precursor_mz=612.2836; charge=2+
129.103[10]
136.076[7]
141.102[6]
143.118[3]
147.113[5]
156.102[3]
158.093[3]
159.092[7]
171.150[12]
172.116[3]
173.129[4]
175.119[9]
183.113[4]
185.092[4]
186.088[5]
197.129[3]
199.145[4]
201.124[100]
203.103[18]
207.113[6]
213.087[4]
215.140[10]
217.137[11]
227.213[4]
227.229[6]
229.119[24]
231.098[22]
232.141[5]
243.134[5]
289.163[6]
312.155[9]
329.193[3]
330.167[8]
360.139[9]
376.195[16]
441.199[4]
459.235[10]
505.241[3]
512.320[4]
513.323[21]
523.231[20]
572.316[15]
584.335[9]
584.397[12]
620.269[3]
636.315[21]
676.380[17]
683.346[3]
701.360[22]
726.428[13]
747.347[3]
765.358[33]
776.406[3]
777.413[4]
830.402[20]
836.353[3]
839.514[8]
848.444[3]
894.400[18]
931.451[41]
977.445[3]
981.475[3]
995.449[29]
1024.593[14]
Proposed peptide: DITEEIM(ox)SGGR
Probability correct: 0.99
Close rivals: none
Chemical formula: C48H82N14O21S
Calculated mass: 1222.5500 Da
Precursor error: +2.2 ppm
Matched intensity: 68%
Cleavages seen: 9 of 10
Fragment ions: a2 201.12, y9-CH4SO 931.45, y7 765.36, y9 995.45, b2 229.12, int(TE) 231.10, y7-CH4SO 701.36, y6 636.32, y5 523.23, y8-CH4SO 830.40, y8 894.40, int(TE-CO) 203.10, y4 376.20, y6-CH4SO 572.32, y5-CH4SO 459.24, int(IT) 215.14, y1 175.12, b3-H2O 312.16, int(TEE) 360.14, b3 330.17, y3 289.16, int(EI) 243.13, y2 232.14, int(TE-H2O) 213.09, b4-H2O 441.20, y7-H2O 747.35, y1-NH3 158.09, y9-H2O 977.45, int(IT-H2O) 197.13

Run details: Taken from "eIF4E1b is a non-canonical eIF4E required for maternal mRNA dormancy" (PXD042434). This one is from Danio rerio. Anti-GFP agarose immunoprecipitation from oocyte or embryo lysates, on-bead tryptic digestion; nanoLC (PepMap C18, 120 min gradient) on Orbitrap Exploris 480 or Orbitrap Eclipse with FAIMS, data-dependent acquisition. Proteolysis: trypsin. How were the ions fragmented? By HCD.